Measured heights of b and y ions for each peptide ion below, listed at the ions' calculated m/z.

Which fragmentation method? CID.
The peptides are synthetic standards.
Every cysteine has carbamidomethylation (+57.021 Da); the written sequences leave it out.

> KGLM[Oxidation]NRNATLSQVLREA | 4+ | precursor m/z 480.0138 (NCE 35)
186.124 (2) "b2"
188.103 (1) "y3^2+"
219.098 (9) "y2"
223.625 (2) "b4^2+"
239.467 (1) "b6^3+"
244.645 (69) "y4^2+"
277.482 (3) "b7^3+"
280.647 (4) "b5^2+"
294.179 (89) "y5^2+"
299.208 (6) "b3"
301.161 (5) "b8^3+"
334.843 (17) "b9^3+"
358.208 (91) "y6^2+"
358.697 (91) "b6^2+"
372.538 (28) "b10^3+"
375.199 (167) "y3"
401.549 (251) "b11^3+"
401.725 (251) "y7^2+"
415.719 (6) "b7^2+"
444.235 (76) "b12^3+"
446.243 (19) "b4"
451.237 (72) "b8^2+"
453.256 (27) "y12^3+"
458.267 (53) "y8^2+"
477.258 (1) "b13^3+"
488.283 (918) "y4"
491.271 (7) "y13^3+"
501.761 (156) "b9^2+"
514.952 (116) "b14^3+"
540.283 (12) "y14^3+"
544.309 (14) "y10^2+"
558.303 (417) "b10^2+"
560.286 (16) "b5"
587.351 (499) "y5"
601.330 (396) "y11^2+"
601.819 (396) "b11^2+"
665.848 (999) "b12^2+"
679.381 (4) "y12^2+"
715.383 (355) "b13^2+"
715.410 (355) "y6"
716.387 (111) "b6"
736.402 (3) "y13^2+"
802.442 (11) "y7"
830.430 (6) "b7"
866.462 (1) "y15^2+"
915.526 (1) "y8"
1002.515 (1) "b9"
1016.573 (1) "y9"

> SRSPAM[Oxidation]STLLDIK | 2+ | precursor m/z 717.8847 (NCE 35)
244.140 (30) "b2"
260.197 (294) "y2"
323.652 (3) "b6^2+"
331.172 (26) "b3"
367.169 (13) "b7^2+"
375.224 (64) "y3"
395.239 (6) "y7^2+"
417.692 (26) "b8^2+"
428.225 (35) "b4"
468.757 (16) "y8^2+"
474.234 (39) "b9^2+"
488.308 (44) "y4"
499.262 (33) "b5"
504.276 (6) "y9^2+"
530.776 (90) "b10^2+"
588.290 (127) "b11^2+"
596.318 (79) "y11^2+"
601.392 (78) "y5"
644.832 (80) "b12^2+"
646.298 (65) "b6"
674.369 (65) "y12^2+"
702.440 (82) "y6"
733.330 (20) "b7"
789.472 (21) "y7"
834.377 (59) "b8"
936.507 (17) "y8"
947.461 (92) "b9"
1007.544 (32) "y9"
1060.546 (134) "b10"
1104.597 (55) "y10"
1175.573 (999) "b11"
1191.629 (55) "y11"
1288.657 (192) "b12"

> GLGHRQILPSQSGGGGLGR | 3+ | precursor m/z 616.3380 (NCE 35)
175.119 (8) "y1"
183.100 (3) "b4^2+"
201.627 (5) "y4^2+"
228.134 (6) "b3"
230.137 (3) "y5^2+"
232.140 (19) "y2"
261.151 (8) "b5^2+"
287.159 (5) "y7^2+"
325.180 (31) "b6^2+"
345.224 (14) "y3"
365.193 (16) "b4"
381.722 (246) "b7^2+"
402.246 (35) "y4"
438.220 (504) "y10^2+"
438.264 (504) "b8^2+"
459.267 (45) "y5"
486.746 (999) "y11^2+"
486.791 (999) "b9^2+"
516.289 (124) "y6"
521.294 (84) "b5"
530.307 (115) "b10^2+"
543.289 (135) "y12^2+"
573.310 (324) "y7"
594.336 (373) "b11^2+"
637.852 (222) "b12^2+"
649.353 (20) "b6"
660.342 (321) "y8"
663.860 (17) "y14^2+"
666.363 (88) "b13^2+"
723.384 (24) "b15^2+"
741.910 (67) "y15^2+"
751.895 (9) "b16^2+"
762.437 (140) "b7"
788.401 (104) "y9"
808.437 (119) "b17^2+"
810.440 (40) "y16^2+"
836.948 (63) "b18^2+"
838.951 (86) "y17^2+"
875.433 (642) "y10"
875.521 (642) "b8"
895.493 (4) "y18^2+"
972.486 (479) "y11"
972.574 (479) "b9"
1059.606 (15) "b10"
1085.570 (56) "y12"
1198.654 (4) "y13"
1388.739 (1) "b14"

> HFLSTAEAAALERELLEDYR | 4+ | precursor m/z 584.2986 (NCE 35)
175.119 (16) "y1"
227.108 (16) "y3^2+"
243.129 (31) "b4^2+"
285.135 (12) "b2"
291.630 (28) "y4^2+"
293.653 (1) "b5^2+"
329.171 (23) "b6^2+"
338.182 (551) "y2"
348.172 (107) "y5^2+"
365.193 (5) "y8^3+"
393.693 (89) "b7^2+"
398.219 (23) "b3"
404.714 (48) "y6^2+"
429.211 (375) "b8^2+"
453.209 (134) "y3"
464.730 (568) "b9^2+"
466.577 (66) "b13^3+"
469.581 (25) "y11^3+"
485.251 (23) "b4"
493.260 (72) "y12^3+"
500.248 (302) "b10^2+"
509.591 (257) "b14^3+"
516.939 (68) "y13^3+"
556.790 (218) "b11^2+"
559.953 (66) "y14^3+"
611.807 (474) "y9^2+"
617.315 (22) "y16^3+"
621.312 (67) "b12^2+"
646.325 (4) "y17^3+"
657.336 (75) "b6"
666.337 (27) "b18^3+"
668.349 (309) "y10^2+"
695.336 (362) "y5"
699.362 (67) "b13^2+"
703.867 (710) "y11^2+"
720.692 (24) "b19^3+"
739.386 (368) "y12^2+"
763.884 (999) "b14^2+"
774.904 (210) "y13^2+"
786.378 (120) "b7"
808.420 (30) "y6"
820.426 (794) "b15^2+"
839.426 (103) "y14^2+"
857.415 (61) "b8"
874.944 (9) "y15^2+"
876.968 (88) "b16^2+"
925.468 (9) "y16^2+"
928.452 (22) "b9"
937.463 (12) "y7"
941.489 (7) "b17^2+"
999.002 (8) "b18^2+"
999.489 (49) "b10"
1025.526 (2) "y18^2+"
1099.060 (1) "y19^2+"
1241.616 (1) "b12"

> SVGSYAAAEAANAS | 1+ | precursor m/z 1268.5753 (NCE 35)
362.167 (1) "y4"
433.204 (5) "y5"
494.225 (3) "b5"
562.247 (11) "y6"
565.262 (5) "b6"
633.284 (22) "y7"
636.299 (12) "b7"
704.321 (23) "y8"
707.336 (22) "b8"
775.358 (23) "y9"
836.378 (56) "b9"
907.416 (79) "b10"
938.421 (10) "y10"
978.453 (102) "b11"
1025.453 (3) "y11"
1082.475 (27) "y12"
1092.496 (175) "b12"
1163.533 (999) "b13"
1181.543 (2) "y13"

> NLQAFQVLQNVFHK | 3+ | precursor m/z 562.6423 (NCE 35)
216.124 (1) "y3^2+"
228.134 (117) "b2"
284.172 (5) "y2"
356.193 (59) "b3"
427.230 (24) "b4"
431.240 (10) "y3"
443.251 (6) "y7^2+"
492.785 (10) "y8^2+"
530.309 (6) "y4"
556.814 (1) "y9^2+"
574.298 (4) "b5"
630.348 (68) "y10^2+"
644.352 (9) "y5"
665.867 (257) "y11^2+"
702.357 (5) "b6"
729.896 (999) "y12^2+"
770.407 (9) "b13^2+"
772.410 (17) "y6"
786.438 (19) "y13^2+"
801.425 (7) "b7"
885.494 (8) "y7"
914.509 (1) "b8"
984.562 (3) "y8"
1042.568 (2) "b9"
1112.621 (1) "y9"
1156.611 (1) "b10"
1255.679 (1) "b11"
1259.690 (1) "y10"
1330.727 (1) "y11"

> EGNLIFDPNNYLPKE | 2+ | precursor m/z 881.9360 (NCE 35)
276.155 (30) "y2"
301.114 (38) "b3"
373.208 (523) "y3"
414.198 (82) "b4"
439.224 (1) "y7^2+"
486.292 (172) "y4"
527.282 (144) "b5"
545.264 (3) "y9^2+"
649.356 (60) "y5"
674.351 (85) "b6"
675.340 (32) "y11^2+"
731.882 (18) "y12^2+"
763.398 (41) "y6"
788.904 (17) "y13^2+"
789.378 (239) "b7"
808.409 (37) "b14^2+"
817.415 (14) "y14^2+"
886.430 (1) "b8"
974.494 (732) "y8"
1000.473 (22) "b9"
1089.521 (555) "y9"
1114.516 (32) "b10"
1236.589 (999) "y10"
1277.580 (166) "b11"
1349.674 (248) "y11"
1390.664 (651) "b12"
1462.758 (23) "y12"
1487.717 (19) "b13"